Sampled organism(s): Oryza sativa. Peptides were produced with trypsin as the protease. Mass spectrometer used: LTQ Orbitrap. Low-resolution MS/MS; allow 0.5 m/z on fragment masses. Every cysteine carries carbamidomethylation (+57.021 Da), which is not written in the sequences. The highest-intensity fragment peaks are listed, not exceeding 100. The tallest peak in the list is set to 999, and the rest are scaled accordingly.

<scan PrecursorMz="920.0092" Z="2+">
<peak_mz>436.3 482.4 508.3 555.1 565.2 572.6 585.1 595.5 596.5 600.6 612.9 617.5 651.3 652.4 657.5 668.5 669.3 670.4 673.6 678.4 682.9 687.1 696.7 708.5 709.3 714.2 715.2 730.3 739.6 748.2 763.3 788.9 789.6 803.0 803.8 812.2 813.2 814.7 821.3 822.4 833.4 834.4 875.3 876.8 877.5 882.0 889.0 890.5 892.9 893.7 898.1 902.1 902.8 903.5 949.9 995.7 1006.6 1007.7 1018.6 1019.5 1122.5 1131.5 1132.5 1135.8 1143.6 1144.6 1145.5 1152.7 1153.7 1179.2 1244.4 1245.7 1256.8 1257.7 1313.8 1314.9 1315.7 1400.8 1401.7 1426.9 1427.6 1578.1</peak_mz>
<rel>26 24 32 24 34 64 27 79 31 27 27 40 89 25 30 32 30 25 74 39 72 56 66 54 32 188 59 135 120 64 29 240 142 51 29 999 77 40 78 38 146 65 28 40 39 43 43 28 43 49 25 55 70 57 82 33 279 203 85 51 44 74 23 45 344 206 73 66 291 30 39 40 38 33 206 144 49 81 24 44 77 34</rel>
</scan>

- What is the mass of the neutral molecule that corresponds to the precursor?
  Result 1838.004 Da; calc: (m/z − 1.00728) × 2.

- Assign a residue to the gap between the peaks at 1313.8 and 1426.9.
  The residue matching the gap of 113.1 is leucine or isoleucine (L/I), residue mass 113.1.

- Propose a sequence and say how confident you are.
  SEPVIGLHGGALLGVTYR
Confidence: firm

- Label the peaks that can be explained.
  508.3 b5-H2O; 565.2 b6-H2O; 595.5 y5; 596.5 y5 13C; 651.3 b14(2+); 668.5 a7; 678.4 b7-H2O; 708.5 y6; 714.2 y14(2+); 812.2 y16(2+); 833.4 b8; 834.4 b8 13C; 890.5 b9; 1006.6 y10; 1007.7 y10 13C; 1018.6 b11; 1019.5 b11 13C; 1143.6 y11; 1144.6 y11 13C; 1256.8 y12; 1257.7 y12 13C; 1313.8 y13; 1314.9 y13 13C; 1400.8 b15; 1401.7 b15 13C; 1426.9 y14

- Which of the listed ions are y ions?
  y5, y6, y10, y11, y12, y13, y14 and y16.

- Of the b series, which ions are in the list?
  b8, b9, b11, b14 and b15.

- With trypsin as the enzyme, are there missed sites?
  No missed sites.